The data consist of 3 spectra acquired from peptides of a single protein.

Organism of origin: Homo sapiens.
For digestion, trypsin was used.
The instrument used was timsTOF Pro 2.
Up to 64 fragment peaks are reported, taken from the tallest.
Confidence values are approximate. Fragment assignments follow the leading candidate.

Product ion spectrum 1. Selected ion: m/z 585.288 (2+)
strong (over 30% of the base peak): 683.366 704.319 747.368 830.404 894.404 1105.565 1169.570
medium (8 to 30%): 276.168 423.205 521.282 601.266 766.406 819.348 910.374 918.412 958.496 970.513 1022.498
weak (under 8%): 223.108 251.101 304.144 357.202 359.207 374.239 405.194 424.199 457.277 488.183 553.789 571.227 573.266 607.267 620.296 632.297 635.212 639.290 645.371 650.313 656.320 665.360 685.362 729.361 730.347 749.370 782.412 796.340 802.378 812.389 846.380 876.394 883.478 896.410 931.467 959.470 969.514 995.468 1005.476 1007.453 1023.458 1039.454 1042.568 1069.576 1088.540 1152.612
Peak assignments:
mz,ion
374.24,y3
521.28,y4
650.31,y5
747.37,y6
894.40,y7
1022.50,y8
276.17,b2
423.21,b3
796.34,b6
910.37,b7
1023.46,b8
457.28,y4-CH4SO
632.30,y5-H2O
683.37,y6-CH4SO
729.36,y6-H2O
730.35,y6-NH3
830.40,y7-CH4SO
876.39,y7-H2O
958.50,y8-CH4SO
1005.48,y8-NH3
359.21,b3-CH4SO
405.19,b3-H2O
846.38,b7-CH4SO
995.47,a8
1169.57,precursor
488.18,int PEM[+15.9949]N
601.27,int PEM[+15.9949]NI
Sequence: FKM[+15.9949]PEM[+15.9949]NIK
Confidence: 99%
Not ruled out: nothing close

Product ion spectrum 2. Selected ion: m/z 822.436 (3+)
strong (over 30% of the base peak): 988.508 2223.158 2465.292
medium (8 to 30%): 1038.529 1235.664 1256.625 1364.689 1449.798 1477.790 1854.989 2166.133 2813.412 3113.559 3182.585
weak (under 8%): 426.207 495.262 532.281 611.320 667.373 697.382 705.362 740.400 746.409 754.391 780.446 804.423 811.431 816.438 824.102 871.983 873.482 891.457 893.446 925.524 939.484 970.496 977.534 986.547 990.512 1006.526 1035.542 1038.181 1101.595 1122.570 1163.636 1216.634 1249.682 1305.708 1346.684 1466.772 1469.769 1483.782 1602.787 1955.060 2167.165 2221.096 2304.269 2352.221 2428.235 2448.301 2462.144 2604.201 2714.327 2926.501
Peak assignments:
mz,ion
705.36,y6
804.42,y7
891.46,y8
988.51,y9
1101.60,y10
1216.63,y11
1469.77,y14
1854.99,y18
977.53,y19++
2166.13,y21
2223.16,y22
2352.22,y23
811.43,b8
1249.68,b13
1364.69,b14
1477.79,b15
970.50,y9-H2O
1346.68,b14-H2O
871.98,b18-H2O++
1449.80,a15
816.44,precursor-H2O+++
2465.29,precursor
Sequence: LEGPDVSLKGPGVDLPSVNLSM[+15.9949]PK
Confidence: 99%
Not ruled out: nothing close

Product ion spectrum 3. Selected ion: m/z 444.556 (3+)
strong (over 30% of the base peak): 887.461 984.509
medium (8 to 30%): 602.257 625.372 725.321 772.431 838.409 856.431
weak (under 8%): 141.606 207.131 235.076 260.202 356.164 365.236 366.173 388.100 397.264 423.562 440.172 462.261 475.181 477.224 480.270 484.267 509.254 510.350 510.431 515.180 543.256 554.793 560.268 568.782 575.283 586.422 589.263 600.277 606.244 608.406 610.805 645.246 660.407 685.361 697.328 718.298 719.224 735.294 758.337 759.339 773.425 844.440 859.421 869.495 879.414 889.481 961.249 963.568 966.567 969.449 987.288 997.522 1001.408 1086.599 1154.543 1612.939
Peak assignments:
mz,ion
260.20,y2
510.35,y4
625.37,y5
772.43,y6
887.46,y7
984.51,y8
758.34,b7-CH4SO
235.08,int SM[+15.9949]
475.18,int PDFD
Sequence: ISM[+15.9949]PDFDLHLK
Confidence: 99%
Not ruled out: nothing close

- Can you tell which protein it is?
  Neuroblast differentiation-associated protein AHNAK (AHNAK, Q09666).